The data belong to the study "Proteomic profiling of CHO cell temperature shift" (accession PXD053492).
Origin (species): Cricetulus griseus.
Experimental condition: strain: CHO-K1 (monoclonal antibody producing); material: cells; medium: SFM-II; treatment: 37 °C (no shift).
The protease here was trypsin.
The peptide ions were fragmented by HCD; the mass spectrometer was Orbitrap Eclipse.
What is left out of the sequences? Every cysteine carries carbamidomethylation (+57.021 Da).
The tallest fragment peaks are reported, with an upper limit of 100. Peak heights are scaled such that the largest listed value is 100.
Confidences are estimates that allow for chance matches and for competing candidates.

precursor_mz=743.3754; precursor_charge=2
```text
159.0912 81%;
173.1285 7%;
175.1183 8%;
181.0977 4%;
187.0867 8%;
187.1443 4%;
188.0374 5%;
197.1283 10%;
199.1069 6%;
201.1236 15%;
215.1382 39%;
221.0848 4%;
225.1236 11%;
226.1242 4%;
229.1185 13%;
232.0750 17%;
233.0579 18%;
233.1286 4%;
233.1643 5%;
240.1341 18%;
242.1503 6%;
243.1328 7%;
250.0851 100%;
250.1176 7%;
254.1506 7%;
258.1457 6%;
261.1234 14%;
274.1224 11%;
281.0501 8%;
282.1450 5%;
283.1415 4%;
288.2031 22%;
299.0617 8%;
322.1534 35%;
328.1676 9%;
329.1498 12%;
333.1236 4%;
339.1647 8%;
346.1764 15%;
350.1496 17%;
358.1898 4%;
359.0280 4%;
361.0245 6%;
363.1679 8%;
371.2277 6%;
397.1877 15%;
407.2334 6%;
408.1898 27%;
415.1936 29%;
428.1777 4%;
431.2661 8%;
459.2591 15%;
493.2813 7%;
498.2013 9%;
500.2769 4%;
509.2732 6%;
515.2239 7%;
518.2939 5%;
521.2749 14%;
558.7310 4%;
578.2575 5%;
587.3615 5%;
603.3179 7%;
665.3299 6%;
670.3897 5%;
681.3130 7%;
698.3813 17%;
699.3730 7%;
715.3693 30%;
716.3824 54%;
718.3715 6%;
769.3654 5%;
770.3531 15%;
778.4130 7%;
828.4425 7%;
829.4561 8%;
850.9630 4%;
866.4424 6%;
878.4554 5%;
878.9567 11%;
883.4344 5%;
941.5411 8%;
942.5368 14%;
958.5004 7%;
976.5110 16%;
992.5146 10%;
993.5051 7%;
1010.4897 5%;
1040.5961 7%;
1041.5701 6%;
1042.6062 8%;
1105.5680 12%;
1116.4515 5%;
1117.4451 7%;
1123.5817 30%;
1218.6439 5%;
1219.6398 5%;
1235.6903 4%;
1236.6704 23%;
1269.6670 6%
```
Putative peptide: EKPTFIPYFICA
Probability: 0.99
Mass error: -0.8 ppm | Intensity explained: 32% | Bond coverage: 7 of 11 | Specificity: one end was not made by the enzyme | Stretches of unproven order: E1-K2, P3-F5, C11-A12
Fragment annotation:
250.0851,y2
363.1679,y3
770.3531,y6
883.4344,y7
258.1457,b2
603.3179,b5
407.2334,b7^2
976.5110,b8
1123.5817,b9
1236.6704,b10
232.0750,y2-18
240.1341,b2-18
698.3813,b6-18
699.3730,b6-17
958.5004,b8-18
1105.5680,b9-18
1218.6439,b10-18
1219.6398,b10-17
328.1676,int PTF-18
346.1764,int PTF
408.1898,int PYF
459.2591,int PTFI
521.2749,int FIPY